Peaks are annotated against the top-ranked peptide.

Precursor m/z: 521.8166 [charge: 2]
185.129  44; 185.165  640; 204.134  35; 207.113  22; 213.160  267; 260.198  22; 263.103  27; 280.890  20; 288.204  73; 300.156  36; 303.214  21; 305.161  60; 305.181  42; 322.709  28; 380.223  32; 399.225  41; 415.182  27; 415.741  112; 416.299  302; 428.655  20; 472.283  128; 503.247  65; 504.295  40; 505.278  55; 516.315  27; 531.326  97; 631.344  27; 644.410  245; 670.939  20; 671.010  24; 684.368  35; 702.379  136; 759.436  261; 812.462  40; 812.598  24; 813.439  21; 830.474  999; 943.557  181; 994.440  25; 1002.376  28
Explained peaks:
303.214 y2 +RK
416.299 y3 +L
531.326 y4 +D
644.410 y5 +L
322.709 y5++
759.436 y6 +D
380.223 y6++
830.474 y7 +A
415.741 y7++
943.557 y8 +L
472.283 y8++
213.160 b2 +VL
399.225 b4 +AD
812.462 y7-H2O
185.165 a2
185.129 internal LA
300.156 internal LAD
415.182 internal ADLD
Hits: {"VLADLDLRK": "99%"}
Theoretical neutral mass: 1041.6182 Da; Precursor error: +0.4 ppm; Explained intensity: 80%; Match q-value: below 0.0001; Protein match: Small ribosomal subunit protein uS15 (rpsO, Q8KFS7); Taxon: Chlorobaculum tepidum

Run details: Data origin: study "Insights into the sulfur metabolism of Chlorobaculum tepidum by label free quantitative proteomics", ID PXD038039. The specimen is from Chlorobaculum tepidum TLS. Sample details: material: whole cell lysate; time: 40 hours post incubation. The protease here was trypsin. The fragmentation method was HCD.